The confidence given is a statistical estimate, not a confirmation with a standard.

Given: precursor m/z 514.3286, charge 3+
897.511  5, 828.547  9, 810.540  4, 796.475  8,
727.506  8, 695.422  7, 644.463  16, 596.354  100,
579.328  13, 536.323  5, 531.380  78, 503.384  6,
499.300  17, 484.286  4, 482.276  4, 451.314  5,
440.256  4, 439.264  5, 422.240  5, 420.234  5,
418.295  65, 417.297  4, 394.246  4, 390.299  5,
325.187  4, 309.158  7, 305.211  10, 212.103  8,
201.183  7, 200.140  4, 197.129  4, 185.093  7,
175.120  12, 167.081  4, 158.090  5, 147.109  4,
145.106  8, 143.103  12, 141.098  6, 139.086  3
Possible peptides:
* [iTRAQ8plex]-ILITTVPPNLR - 99%
Mods: an iTRAQ 8-plex tag on the N-terminus | Bonds covered: 8 of 10 | Protein: Interleukin enhancer-binding factor 2 (ILF2, Q12905) | Location: 175-185 | Protein's organism: Homo sapiens | Measured neutral mass: 1539.964 Da | Order taken from the database: P8-L10
Marked peaks:
897.511  5 "y8", 828.547  9 "b5-H2O", 810.540  4 "unassigned", 796.475  8 "y7",
727.506  8 "b4-H2O", 695.422  7 "y6", 644.463  16 "b3", 596.354  100 "y5",
579.328  13 "y5-NH3", 536.323  5 "unassigned", 531.380  78 "b2", 503.384  6 "a2",
499.300  17 "y4", 484.286  4 "unassigned", 482.276  4 "y4-NH3", 451.314  5 "unassigned",
440.256  4 "y8-H2O++", 439.264  5 "unassigned", 422.240  5 "internal PPNL", 420.234  5 "unassigned",
418.295  65 "b1", 417.297  4 "unassigned", 394.246  4 "unassigned", 390.299  5 "a1",
325.187  4 "internal PNL", 309.158  7 "internal PPN", 305.211  10 "intact tag", 212.103  8 "internal PN",
201.183  7 "unassigned", 200.140  4 "unassigned", 197.129  4 "internal VP", 185.093  7 "unassigned",
175.120  12 "y1", 167.081  4 "unassigned", 158.090  5 "y1-NH3", 147.109  4 "unassigned",
145.106  8 "unassigned", 143.103  12 "unassigned", 141.098  6 "unassigned", 139.086  3 "unassigned"

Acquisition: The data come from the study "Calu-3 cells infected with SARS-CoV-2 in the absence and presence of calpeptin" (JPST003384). Source species: Homo sapiens. Sample conditions: strain: Calu-3; material: cells. Digestion: trypsin. Which instrument? TripleTOF 5600.